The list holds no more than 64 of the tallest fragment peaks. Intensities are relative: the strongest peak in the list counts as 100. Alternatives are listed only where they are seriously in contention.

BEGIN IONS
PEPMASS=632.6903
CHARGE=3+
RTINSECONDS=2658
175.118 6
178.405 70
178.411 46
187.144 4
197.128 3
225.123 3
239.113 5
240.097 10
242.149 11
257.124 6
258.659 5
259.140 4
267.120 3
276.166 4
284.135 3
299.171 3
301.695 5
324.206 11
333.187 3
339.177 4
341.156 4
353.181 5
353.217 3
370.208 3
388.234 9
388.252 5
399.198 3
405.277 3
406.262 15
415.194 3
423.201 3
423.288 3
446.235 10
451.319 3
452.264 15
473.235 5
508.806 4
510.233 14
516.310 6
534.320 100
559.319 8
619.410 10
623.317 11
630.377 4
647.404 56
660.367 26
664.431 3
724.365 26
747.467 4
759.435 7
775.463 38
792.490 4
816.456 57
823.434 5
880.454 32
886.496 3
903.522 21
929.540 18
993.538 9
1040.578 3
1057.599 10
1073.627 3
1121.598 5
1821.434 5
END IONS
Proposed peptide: (tmtpro)-TQLQQLGVTLSM(ox)TR, 99%
Formula: C74[13C]7H143N21[15N]2O26S
Theoretical neutral mass: 1895.0471 Da
Share of listed intensity explained: 68%
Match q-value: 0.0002
From protein: Nucleoporin p54 (NUP54, Q7Z3B4)
Residues: 272-285
Precursor neutral mass: 1895.049 Da
Order taken from the database: none
Fragment matches:
* 175.118 = y1
* 242.149 = int. QL
* 257.124 = int. QQ
* 259.140 = y2-NH3
* 276.166 = y2
* 299.171 = int. QLG
* 370.208 = int. QLQ
* 406.262 = b1
* 423.201 = y3
* 446.235 = y4-CH4SO
* 510.233 = y4
* 516.310 = b2-H2O
* 534.320 = b2
* 559.319 = y5-CH4SO
* 619.410 = a3
* 623.317 = y5
* 630.377 = b3-NH3
* 647.404 = b3
* 660.367 = y6-CH4SO
* 724.365 = y6
* 747.467 = a4
* 759.435 = y7-CH4SO
* 775.463 = b4
* 816.456 = y8-CH4SO
* 823.434 = y7
* 880.454 = y8
* 886.496 = b5-NH3
* 903.522 = b5
* 929.540 = y9-CH4SO
* 993.538 = y9
* 1057.599 = y10-CH4SO
* 1073.627 = b7
* 1121.598 = y10

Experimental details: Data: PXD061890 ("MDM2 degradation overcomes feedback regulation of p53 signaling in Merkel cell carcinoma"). Species sampled: Homo sapiens. Protein digestion was performed with trypsin. Measured on Orbitrap Fusion Lumos (HCD).